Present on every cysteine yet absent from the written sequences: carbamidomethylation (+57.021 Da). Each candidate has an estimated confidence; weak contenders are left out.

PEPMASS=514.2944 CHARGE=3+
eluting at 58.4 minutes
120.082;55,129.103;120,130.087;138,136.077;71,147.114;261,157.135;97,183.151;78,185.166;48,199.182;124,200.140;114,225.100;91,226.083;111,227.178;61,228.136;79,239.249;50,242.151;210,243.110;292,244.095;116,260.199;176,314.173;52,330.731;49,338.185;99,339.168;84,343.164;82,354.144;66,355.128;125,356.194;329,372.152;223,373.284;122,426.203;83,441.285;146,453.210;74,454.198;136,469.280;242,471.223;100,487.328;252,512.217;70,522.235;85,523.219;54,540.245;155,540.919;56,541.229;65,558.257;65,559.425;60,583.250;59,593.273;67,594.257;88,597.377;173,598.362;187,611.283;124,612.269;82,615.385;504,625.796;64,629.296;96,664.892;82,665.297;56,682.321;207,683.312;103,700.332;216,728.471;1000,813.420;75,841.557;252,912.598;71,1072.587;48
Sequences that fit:
* QNEVSAAILQNILK (99%)
Modified residues: none | Molecular formula: C67H117N19O22 | Matched intensity: 79% | Taxon: Trichoplusia ni | Stretches of unproven order: Q1-N2
Matched peaks:
120.082;55 n/a,129.103;120 y1-H2O,130.087;138 y1-NH3,136.077;71 n/a,147.114;261 y1,157.135;97 n/a,183.151;78 n/a,185.166;48 n/a,199.182;124 int IL-CO,200.140;114 int NI-CO,225.100;91 b2-H2O,226.083;111 b2-NH3,227.178;61 int IL,228.136;79 int NI,239.249;50 n/a,242.151;210 int LQ,243.110;292 b2,244.095;116 int NE,260.199;176 y2,314.173;52 n/a,330.731;49 n/a,338.185;99 n/a,339.168;84 n/a,343.164;82 int NEV,354.144;66 b3-H2O,355.128;125 b3-NH3,356.194;329 int LQN,372.152;223 b3,373.284;122 y3,426.203;83 n/a,441.285;146 n/a,453.210;74 b4-H2O,454.198;136 b4-NH3,469.280;242 int ILQN,471.223;100 b4,487.328;252 y4,512.217;70 n/a,522.235;85 n/a,523.219;54 n/a,540.245;155 b5-H2O,540.919;56 n/a,541.229;65 b5-NH3,558.257;65 b5,559.425;60 n/a,583.250;59 n/a,593.273;67 n/a,594.257;88 n/a,597.377;173 n/a,598.362;187 y5-NH3,611.283;124 b6-H2O,612.269;82 b6-NH3,615.385;504 y5,625.796;64 n/a,629.296;96 b6,664.892;82 n/a,665.297;56 n/a,682.321;207 b7-H2O,683.312;103 b7-NH3,700.332;216 b7,728.471;1000 y6,813.420;75 b8,841.557;252 y7,912.598;71 y8,1072.587;48 n/a

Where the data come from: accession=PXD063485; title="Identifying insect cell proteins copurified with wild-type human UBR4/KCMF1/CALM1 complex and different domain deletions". Taxon: Trichoplusia ni. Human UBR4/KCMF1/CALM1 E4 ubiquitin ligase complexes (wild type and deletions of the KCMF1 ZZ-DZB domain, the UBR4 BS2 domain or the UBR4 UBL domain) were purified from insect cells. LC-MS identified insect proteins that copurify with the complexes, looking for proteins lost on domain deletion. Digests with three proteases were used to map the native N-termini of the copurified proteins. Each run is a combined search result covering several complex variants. Conditions of this sample: strain: High Five cells; material: purified recombinant human UBR4/KCMF1/CALM1 complex with copurified insect proteins; extract: HisTrap affinity and size-exclusion purification. Protein cleavage by trypsin. Which instrument and fragmentation? Orbitrap Exploris 480 and HCD.